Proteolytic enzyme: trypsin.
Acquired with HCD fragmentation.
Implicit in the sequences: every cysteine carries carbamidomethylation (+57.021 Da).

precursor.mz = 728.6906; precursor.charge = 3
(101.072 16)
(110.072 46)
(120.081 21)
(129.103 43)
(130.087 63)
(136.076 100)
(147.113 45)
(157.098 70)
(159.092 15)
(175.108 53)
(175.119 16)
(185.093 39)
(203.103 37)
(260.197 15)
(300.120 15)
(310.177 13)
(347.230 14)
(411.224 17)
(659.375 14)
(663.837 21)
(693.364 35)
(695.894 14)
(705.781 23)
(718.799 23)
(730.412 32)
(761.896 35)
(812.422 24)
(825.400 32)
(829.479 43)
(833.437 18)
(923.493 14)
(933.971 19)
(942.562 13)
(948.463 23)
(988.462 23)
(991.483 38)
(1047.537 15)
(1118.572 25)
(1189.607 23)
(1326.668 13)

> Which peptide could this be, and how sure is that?
- TTDGWTPVHAAVDTGNVDSLK	0.99

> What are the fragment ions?
y1: 147.113
y2: 260.197
y3: 347.230
y8: 833.437
y9: 948.463
y10: 1047.537
y11: 1118.572
y12: 1189.607
y13: 1326.668
y13(2+): 663.837
y15(2+): 761.896
y16(2+): 812.422
y18(2+): 933.971
y19(2+): 991.483
b2: 203.103
y1-H2O: 129.103
y1-NH3: 130.087
b2-H2O: 185.093
b3-H2O: 300.120
a2: 175.108
Imm-H: 110.072
Imm-W: 159.092

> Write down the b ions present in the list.
b2.

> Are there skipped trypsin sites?
No missed sites.

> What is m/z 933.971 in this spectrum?
That's y18(2+) at m/z 933.971, in other words the last 18 residues (GWTPVHAAVDTGNVDSLK), charge 2+.

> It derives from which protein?
Cortactin-binding protein 2 (CTTNBP2, Q8WZ74), residues 840 to 860.